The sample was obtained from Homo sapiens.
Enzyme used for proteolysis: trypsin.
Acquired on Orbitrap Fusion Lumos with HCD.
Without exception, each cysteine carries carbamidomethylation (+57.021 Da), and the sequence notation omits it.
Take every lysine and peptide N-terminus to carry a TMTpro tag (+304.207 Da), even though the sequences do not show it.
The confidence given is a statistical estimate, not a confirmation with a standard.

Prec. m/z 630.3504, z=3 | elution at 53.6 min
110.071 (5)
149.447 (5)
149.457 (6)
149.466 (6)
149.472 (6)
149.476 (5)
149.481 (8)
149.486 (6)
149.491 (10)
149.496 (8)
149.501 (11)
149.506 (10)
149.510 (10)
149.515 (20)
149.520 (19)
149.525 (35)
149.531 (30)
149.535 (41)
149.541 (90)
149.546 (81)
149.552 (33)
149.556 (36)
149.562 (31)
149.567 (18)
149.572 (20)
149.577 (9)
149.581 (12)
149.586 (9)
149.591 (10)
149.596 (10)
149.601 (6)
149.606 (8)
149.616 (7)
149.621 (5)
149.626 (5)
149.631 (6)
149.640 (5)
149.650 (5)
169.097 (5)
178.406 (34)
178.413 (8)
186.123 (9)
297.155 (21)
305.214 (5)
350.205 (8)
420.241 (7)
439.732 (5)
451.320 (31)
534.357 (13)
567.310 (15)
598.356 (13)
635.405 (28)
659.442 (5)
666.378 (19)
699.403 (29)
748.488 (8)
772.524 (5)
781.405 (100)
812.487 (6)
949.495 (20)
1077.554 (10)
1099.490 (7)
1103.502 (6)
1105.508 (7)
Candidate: DFVDPAQITM[Oxidation]K [very high]
PTMs: oxidation on M10
Calculated monoisotopic mass: 1888.0261 Da
Precursor error: +1.7 ppm
Bond coverage: 9 of 10
Species: Homo sapiens
Precursor neutral mass: 1888.029 Da
Peptide ends: one end was not made by the enzyme
Stretches of unproven order: P5-A6
Ions assigned:
297.155 int PAQ
305.214 tag ion
350.205 y3++
420.241 b1
451.320 y1
534.357 y2-CH4SO
567.310 b2
598.356 y2
635.405 y3-CH4SO
666.378 b3
699.403 y3
748.488 y4-CH4SO
781.405 b4
812.487 y4
949.495 b6
1077.554 b7